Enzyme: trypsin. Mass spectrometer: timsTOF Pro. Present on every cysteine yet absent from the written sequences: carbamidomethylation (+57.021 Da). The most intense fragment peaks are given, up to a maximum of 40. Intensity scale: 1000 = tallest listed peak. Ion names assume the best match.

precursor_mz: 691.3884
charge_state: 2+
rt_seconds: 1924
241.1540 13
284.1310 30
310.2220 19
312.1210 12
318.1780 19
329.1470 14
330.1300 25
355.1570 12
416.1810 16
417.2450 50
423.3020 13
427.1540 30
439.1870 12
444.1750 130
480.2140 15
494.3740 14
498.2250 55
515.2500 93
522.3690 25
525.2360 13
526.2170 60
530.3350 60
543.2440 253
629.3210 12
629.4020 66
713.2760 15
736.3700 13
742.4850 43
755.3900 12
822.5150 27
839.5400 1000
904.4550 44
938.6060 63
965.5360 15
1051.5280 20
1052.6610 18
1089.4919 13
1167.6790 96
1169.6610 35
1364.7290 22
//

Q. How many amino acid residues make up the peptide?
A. 13 amino acid residues.

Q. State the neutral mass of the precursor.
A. The neutral mass is 1380.762 Da, from (m/z − 1.00728) × 2.

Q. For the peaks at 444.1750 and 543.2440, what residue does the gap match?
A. The gap comes to 99.0690. The residue that fits is valine (V), residue mass 99.0684.

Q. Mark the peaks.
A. 318.1780: y(3); 417.2450: y(4); 530.3350: y(5); 629.4020: y(6); 742.4850: y(7); 839.5400: y(8); 938.6060: y(9); 1052.6610: y(10); 1167.6790: y(11); 330.1300: b(3); 444.1750: b(4); 543.2440: b(5); 965.5360: b(9); 822.5150: y(8)-17; 312.1210: b(3)-18; 427.1540: b(4)-17; 525.2360: b(5)-18; 526.2170: b(5)-17; 416.1810: a(4); 515.2500: a(5); 329.1470: int(VDN); 423.3020: int(PIVL); 522.3690: int(PIVLV)

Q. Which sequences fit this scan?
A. DVDNVPIVLVGNK (99%)

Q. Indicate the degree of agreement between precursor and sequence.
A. A theoretical m/z of 691.3879 puts the error at +0.7 ppm.